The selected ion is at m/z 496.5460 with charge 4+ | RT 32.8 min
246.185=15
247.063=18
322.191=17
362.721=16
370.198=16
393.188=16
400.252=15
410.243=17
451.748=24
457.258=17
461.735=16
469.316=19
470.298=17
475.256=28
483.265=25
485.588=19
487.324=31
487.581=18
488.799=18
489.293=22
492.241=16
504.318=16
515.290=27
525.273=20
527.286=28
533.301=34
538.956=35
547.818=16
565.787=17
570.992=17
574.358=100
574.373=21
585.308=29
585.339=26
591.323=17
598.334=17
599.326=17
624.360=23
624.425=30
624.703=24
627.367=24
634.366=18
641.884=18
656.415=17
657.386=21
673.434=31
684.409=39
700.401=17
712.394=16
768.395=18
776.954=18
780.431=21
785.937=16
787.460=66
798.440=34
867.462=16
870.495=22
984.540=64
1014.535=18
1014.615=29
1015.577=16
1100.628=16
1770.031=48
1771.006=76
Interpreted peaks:
| m/z | ion |
|---|---|
| 246.185 | y2 +VK |
| 487.324 | y4 +QL |
| 574.358 | y5 +S |
| 673.434 | y6 +V |
| 787.460 | y7 +N |
| 1771.006 | y17 |
| 469.316 | y4-H2O |
| 470.298 | y4-NH3 |
| 627.367 | y12-H2O 2+ |
| 684.409 | y13-NH3 2+ |
| 776.954 | y15-NH3 2+ |
Assignment: LVNSGKLEKGAVNVSQLVK
How sure: 0.90
Chemical formula: C87H155N25O27 | Protein match: T9SS C-terminal target domain-containing protein (D1632_11050, A0A3M7LD22) | Residues: 940-958 | Taxon: Chryseobacterium nematophagum | Neutral mass: 1982.155 Da

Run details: The origin of the sample is Chryseobacterium nematophagum. The sample: material: culture supernatant (secreted proteins); genotype: wild type; time: overnight culture; extract: TCA precipitation. Peptides were generated by digestion with trypsin. Source instrument: timsTOF HT.